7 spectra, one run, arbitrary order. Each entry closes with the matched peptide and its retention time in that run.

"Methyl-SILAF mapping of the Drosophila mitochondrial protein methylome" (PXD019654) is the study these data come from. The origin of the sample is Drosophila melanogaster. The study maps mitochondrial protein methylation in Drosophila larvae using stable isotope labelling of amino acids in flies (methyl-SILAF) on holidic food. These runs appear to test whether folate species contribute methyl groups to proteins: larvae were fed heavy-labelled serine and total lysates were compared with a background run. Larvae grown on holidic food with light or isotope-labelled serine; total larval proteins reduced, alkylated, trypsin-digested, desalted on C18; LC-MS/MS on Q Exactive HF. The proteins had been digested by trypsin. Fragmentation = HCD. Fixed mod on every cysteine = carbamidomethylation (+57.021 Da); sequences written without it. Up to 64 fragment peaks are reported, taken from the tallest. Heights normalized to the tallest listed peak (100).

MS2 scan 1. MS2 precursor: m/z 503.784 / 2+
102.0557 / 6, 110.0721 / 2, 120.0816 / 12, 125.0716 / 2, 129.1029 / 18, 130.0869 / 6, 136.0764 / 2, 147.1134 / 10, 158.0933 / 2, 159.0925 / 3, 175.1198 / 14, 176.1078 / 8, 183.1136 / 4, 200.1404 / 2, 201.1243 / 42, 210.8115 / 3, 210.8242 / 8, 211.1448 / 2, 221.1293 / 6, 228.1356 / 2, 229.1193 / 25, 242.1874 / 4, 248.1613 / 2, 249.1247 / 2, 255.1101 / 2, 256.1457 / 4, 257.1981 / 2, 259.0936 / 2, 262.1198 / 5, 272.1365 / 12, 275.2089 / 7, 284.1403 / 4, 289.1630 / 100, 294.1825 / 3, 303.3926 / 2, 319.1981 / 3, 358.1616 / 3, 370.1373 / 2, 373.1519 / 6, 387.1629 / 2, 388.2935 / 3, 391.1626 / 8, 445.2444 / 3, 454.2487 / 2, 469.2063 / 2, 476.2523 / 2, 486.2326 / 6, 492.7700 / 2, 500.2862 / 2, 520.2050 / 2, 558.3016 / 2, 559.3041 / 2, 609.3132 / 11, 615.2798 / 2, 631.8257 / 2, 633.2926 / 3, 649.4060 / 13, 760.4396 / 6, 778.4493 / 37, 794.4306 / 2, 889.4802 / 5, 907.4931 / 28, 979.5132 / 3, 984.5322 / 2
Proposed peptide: VEEFNLKK (confidence 99%)
Ions assigned: [(147.11, "y1"), (275.21, "y2"), (388.29, "y3"), (649.41, "y5"), (778.45, "y6"), (907.49, "y7"), (454.25, "y7^2"), (229.12, "b2"), (358.16, "b3"), (129.10, "y1-18"), (130.09, "y1-17"), (257.20, "y2-18"), (760.44, "y6-18"), (889.48, "y7-18"), (445.24, "y7-18^2"), (201.12, "a2"), (200.14, "int. NL-28"), (228.14, "int. NL"), (242.19, "int. LK"), (259.09, "int. EE"), (262.12, "int. FN"), (373.15, "int. EFN-18"), (391.16, "int. EFN"), (520.21, "int. EEFN"), (102.06, "imm E"), (120.08, "imm F")]
Elution time: 64.2 minutes

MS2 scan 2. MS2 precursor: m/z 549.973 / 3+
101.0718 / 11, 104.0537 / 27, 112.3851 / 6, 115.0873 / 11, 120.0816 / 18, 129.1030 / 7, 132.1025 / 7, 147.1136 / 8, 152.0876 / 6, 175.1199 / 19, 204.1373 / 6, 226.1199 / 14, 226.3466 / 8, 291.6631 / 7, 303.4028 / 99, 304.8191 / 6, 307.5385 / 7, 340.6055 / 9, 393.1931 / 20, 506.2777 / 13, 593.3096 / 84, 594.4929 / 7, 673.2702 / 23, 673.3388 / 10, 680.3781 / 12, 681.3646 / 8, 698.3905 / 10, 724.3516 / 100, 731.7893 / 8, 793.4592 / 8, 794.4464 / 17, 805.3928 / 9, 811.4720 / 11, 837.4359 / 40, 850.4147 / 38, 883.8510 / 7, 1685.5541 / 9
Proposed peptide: QKLAQELLMSLSMR (confidence 99%)
Ions assigned: [(175.12, "y1"), (393.19, "y3"), (506.28, "y4"), (593.31, "y5"), (724.35, "y6"), (837.44, "y7"), (698.39, "b6"), (811.47, "b7"), (680.38, "b6-18"), (681.36, "b6-17"), (793.46, "b7-18"), (794.45, "b7-17"), (101.07, "a1"), (104.05, "imm M")]
Elution time: 133.0 minutes

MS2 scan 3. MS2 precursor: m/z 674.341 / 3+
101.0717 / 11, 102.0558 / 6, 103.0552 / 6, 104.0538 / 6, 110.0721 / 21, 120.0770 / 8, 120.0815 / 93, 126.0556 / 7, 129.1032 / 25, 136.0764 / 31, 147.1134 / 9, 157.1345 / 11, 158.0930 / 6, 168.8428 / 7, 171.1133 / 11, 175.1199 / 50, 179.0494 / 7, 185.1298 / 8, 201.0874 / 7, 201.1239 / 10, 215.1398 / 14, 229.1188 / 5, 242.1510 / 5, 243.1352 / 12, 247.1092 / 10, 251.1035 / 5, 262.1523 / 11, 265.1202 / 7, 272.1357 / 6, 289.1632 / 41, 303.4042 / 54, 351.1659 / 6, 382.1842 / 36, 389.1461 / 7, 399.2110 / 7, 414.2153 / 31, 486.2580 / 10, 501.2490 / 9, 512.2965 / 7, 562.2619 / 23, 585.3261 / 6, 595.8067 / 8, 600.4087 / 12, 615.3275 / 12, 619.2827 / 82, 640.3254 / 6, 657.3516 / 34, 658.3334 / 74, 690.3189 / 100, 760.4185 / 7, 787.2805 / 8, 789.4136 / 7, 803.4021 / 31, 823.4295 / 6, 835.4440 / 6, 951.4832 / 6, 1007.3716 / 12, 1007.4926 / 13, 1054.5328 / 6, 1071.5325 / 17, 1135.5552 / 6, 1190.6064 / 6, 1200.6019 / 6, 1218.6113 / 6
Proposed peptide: LGSEVVATEQGFIAGGTDNR (confidence 99%)
Ions assigned: [(175.12, "y1"), (289.16, "y2"), (562.26, "y5"), (619.28, "y6"), (690.32, "y7"), (803.40, "y8"), (1007.49, "y10"), (1135.56, "y11"), (171.11, "b2"), (486.26, "b5"), (585.33, "b6"), (1071.53, "b11"), (1218.61, "b12"), (158.09, "y1-17"), (272.14, "y2-17"), (1200.60, "b12-18"), (1190.61, "a12"), (157.13, "int. IA-28"), (185.13, "int. IA"), (201.12, "int. EV-28"), (229.12, "int. EV"), (242.15, "int. IAG"), (101.07, "imm Q"), (102.06, "imm E"), (120.08, "imm F")]
Elution time: 99.8 minutes

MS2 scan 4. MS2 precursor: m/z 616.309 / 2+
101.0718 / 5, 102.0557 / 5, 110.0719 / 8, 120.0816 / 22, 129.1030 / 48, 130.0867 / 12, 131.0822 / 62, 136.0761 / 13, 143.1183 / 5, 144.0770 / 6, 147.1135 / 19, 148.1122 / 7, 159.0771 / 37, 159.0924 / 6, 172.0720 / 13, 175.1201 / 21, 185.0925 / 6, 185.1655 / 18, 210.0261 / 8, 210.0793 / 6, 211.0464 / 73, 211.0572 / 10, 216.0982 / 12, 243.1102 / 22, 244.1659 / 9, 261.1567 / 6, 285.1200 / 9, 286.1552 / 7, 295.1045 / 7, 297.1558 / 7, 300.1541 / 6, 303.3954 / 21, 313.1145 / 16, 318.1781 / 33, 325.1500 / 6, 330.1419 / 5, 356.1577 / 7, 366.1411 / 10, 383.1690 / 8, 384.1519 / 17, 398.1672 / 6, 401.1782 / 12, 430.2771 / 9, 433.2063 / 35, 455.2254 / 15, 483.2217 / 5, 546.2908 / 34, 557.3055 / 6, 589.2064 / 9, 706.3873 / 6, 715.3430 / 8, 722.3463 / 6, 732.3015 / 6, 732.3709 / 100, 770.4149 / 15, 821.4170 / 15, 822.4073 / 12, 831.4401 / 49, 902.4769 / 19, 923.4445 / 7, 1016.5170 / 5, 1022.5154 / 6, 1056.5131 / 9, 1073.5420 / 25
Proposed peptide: SAGNAVWLDGNK (confidence 99%)
Ions assigned: [(147.11, "y1"), (261.16, "y2"), (318.18, "y3"), (433.21, "y4"), (546.29, "y5"), (732.37, "y6"), (831.44, "y7"), (902.48, "y8"), (1016.52, "y9"), (1073.54, "y10"), (159.08, "b2"), (216.10, "b3"), (330.14, "b4"), (401.18, "b5"), (129.10, "y1-18"), (130.09, "y1-17"), (715.34, "y6-17"), (1056.51, "y10-17"), (313.11, "b4-17"), (383.17, "b5-18"), (384.15, "b5-17"), (483.22, "b6-17"), (131.08, "a2"), (144.08, "int. GN-28"), (172.07, "int. GN"), (243.11, "int. AGN"), (286.16, "int. VW"), (159.09, "imm W")]
Elution time: 80.7 minutes

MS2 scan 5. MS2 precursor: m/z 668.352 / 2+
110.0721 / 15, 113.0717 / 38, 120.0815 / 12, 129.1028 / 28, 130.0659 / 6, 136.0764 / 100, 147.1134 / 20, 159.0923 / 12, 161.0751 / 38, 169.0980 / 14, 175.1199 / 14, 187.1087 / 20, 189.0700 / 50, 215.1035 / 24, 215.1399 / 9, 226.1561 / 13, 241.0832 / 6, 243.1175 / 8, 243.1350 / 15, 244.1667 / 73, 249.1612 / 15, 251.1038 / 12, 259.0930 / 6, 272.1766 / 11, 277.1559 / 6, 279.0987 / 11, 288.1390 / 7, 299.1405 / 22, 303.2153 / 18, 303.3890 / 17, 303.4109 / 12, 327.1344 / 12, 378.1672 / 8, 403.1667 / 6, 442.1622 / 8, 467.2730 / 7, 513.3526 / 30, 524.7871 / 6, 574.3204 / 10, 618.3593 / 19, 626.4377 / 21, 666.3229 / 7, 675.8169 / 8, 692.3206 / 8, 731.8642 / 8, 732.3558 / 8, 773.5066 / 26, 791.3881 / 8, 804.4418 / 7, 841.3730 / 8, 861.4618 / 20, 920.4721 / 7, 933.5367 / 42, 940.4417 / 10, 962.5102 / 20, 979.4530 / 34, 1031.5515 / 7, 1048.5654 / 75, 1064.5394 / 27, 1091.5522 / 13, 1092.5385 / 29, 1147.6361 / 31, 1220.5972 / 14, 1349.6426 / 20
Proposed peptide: GMVDCFIRIPK (confidence 99%)
Ions assigned: [(147.11, "y1"), (244.17, "y2"), (513.35, "y4"), (626.44, "y5"), (773.51, "y6"), (933.54, "y7"), (467.27, "y7^2"), (1048.57, "y8"), (524.79, "y8^2"), (1147.64, "y9"), (574.32, "y9^2"), (189.07, "b2"), (288.14, "b3"), (403.17, "b4"), (979.45, "b8"), (1092.54, "b9"), (129.10, "y1-18"), (226.16, "y2-18"), (161.08, "a2"), (1064.54, "a9"), (120.08, "imm F")]
Probably co-isolated: VDYYLEEETGWSLDRK (3+), giving b2 215.10, y2 303.22, b3 378.17, y5 618.36, y6 804.44, y7 861.46, y8 962.51, y9 1091.55, y10 1220.60, y11 1349.64
Elution time: 111.1 minutes

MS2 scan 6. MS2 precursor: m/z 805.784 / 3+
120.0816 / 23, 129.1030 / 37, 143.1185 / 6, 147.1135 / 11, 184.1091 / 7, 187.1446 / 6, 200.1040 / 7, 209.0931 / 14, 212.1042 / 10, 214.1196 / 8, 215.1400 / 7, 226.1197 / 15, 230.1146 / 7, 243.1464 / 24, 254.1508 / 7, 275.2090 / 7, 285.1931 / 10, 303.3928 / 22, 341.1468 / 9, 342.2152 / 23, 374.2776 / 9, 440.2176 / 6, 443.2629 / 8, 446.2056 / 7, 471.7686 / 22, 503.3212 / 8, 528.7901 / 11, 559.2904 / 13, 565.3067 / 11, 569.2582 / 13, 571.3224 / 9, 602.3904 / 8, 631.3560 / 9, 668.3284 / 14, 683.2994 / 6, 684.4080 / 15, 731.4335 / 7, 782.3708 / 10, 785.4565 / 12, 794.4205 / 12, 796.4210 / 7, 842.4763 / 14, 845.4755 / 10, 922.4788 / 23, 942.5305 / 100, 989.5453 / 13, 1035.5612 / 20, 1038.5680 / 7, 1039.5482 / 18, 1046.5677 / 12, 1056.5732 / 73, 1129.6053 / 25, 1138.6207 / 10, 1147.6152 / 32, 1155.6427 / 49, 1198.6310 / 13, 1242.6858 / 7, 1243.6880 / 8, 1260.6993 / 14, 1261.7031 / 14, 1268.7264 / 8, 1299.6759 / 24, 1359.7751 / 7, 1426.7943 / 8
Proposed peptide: NKVTQLTGFGTIVNPNEVEVKK (confidence 99%)
Ions assigned: [(147.11, "y1"), (275.21, "y2"), (374.28, "y3"), (503.32, "y4"), (602.39, "y5"), (731.43, "y6"), (845.48, "y7"), (942.53, "y8"), (471.77, "y8^2"), (1056.57, "y9"), (528.79, "y9^2"), (1155.64, "y10"), (1268.73, "y11"), (1426.79, "y13"), (243.15, "b2"), (342.22, "b3"), (443.26, "b4"), (571.32, "b5"), (684.41, "b6"), (785.46, "b7"), (842.48, "b8"), (989.55, "b9"), (1046.57, "b10"), (1147.62, "b11"), (1260.70, "b12"), (1359.78, "b13"), (129.10, "y1-18"), (1038.57, "y9-18"), (1039.55, "y9-17"), (1138.62, "y10-17"), (226.12, "b2-17"), (1129.61, "b11-18"), (565.31, "b11-18^2"), (1242.69, "b12-18"), (184.11, "int. NP-28"), (187.14, "int. LT-28"), (212.10, "int. NP"), (214.12, "int. VN"), (215.14, "int. LT"), (230.11, "int. TQ"), (341.15, "int. PNE"), (440.22, "int. PNEV"), (569.26, "int. PNEVE"), (668.33, "int. PNEVEV"), (120.08, "imm F"), (1243.69, "b12-18 iso1"), (1261.70, "b12 iso1")]
Probably co-isolated: AAGITYIQYSNIAAR (2+), giving b3 200.10, y6 631.36, y7 794.42, y8 922.48, y9 1035.56, y10 1198.63, y11 1299.68
Elution time: 104.7 minutes

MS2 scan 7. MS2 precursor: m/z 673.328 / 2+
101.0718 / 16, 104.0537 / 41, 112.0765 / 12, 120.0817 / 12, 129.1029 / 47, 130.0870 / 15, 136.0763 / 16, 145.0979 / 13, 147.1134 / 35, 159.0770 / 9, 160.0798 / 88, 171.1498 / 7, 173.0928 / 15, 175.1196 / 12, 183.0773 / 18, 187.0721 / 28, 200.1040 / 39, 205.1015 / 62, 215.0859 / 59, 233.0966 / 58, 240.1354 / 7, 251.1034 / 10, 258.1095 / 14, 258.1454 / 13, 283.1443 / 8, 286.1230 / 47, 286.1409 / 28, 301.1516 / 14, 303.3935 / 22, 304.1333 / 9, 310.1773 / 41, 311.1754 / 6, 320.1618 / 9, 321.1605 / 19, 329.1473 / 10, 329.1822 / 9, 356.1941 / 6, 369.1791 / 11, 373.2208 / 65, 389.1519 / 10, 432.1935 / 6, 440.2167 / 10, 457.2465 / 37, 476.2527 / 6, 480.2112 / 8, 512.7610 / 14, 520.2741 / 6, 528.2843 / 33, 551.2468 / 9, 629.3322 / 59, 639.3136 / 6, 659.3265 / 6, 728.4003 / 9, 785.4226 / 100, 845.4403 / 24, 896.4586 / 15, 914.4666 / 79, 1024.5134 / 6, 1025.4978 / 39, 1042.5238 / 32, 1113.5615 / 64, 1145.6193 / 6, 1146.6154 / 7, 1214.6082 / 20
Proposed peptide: MTAQEGVTAFYK (confidence 99%)
Ions assigned: [(147.11, "y1"), (310.18, "y2"), (457.25, "y3"), (528.28, "y4"), (629.33, "y5"), (728.40, "y6"), (785.42, "y7"), (914.47, "y8"), (1042.52, "y9"), (1113.56, "y10"), (1214.61, "y11"), (233.10, "b2"), (304.13, "b3"), (432.19, "b4"), (129.10, "y1-18"), (130.09, "y1-17"), (440.22, "y3-17"), (356.19, "y6-17^2"), (896.46, "y8-18"), (1024.51, "y9-18"), (1025.50, "y9-17"), (512.76, "y9-18^2"), (215.09, "b2-18"), (286.12, "b3-18"), (205.10, "a2"), (145.10, "int. TA-28"), (159.08, "int. EG-28"), (173.09, "int. TA"), (187.07, "int. EG"), (200.10, "int. AQ"), (240.14, "int. GVT-18"), (258.11, "int. QE"), (258.15, "int. GVT"), (286.14, "int. EGV"), (301.15, "int. TAQ"), (320.16, "int. TAF"), (329.15, "int. AQE"), (329.18, "int. GVTA"), (101.07, "imm Q"), (104.05, "imm M"), (120.08, "imm F"), (136.08, "imm Y")]
Elution time: 91.7 minutes